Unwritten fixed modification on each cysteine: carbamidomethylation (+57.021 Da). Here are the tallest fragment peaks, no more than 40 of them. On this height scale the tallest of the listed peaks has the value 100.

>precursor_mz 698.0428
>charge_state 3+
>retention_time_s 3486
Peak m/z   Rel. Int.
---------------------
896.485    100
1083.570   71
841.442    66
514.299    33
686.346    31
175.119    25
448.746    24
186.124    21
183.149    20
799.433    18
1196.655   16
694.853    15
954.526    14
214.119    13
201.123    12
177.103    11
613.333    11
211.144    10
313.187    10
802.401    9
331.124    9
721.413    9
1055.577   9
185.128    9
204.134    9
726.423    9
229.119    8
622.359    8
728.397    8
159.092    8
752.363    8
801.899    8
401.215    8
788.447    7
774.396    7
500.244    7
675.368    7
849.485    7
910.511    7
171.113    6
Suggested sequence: RVEDLLDIEIPLGDLPER 90%
Mods: none
Chemical formula: C92H154N24O31
Calculated mass: 2091.1212 Da
Protein match: Carboxylate--amine ligase (FRAAL2860, Q0RLV0)
Organism: Frankia alni
Neutral mass: 2091.107 Da
Residues the ladder does not order: R1-D4, G13-D14, P16-E17
What each peak is: 896.485 y8, 1083.570 b9, 841.442 b7, 514.299 y4, 686.346 y6, 175.119 y1, 448.746 y8(2+), 183.149 int. IP-CO, 799.433 y7, 1196.655 b10, 954.526 b8, 201.123 int. VE-CO, 613.333 b5, 211.144 int. IP, 1055.577 a9, 726.423 b6, 229.119 int. VE, 401.215 y3, 500.244 b4, 171.113 int. LG

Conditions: Taxonomy: Frankia alni ACN14a. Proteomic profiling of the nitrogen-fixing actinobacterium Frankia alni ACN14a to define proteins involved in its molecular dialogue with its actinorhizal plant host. Experimental condition: strain: ACN14a. Digested with trypsin. These spectra were measured on Q Exactive.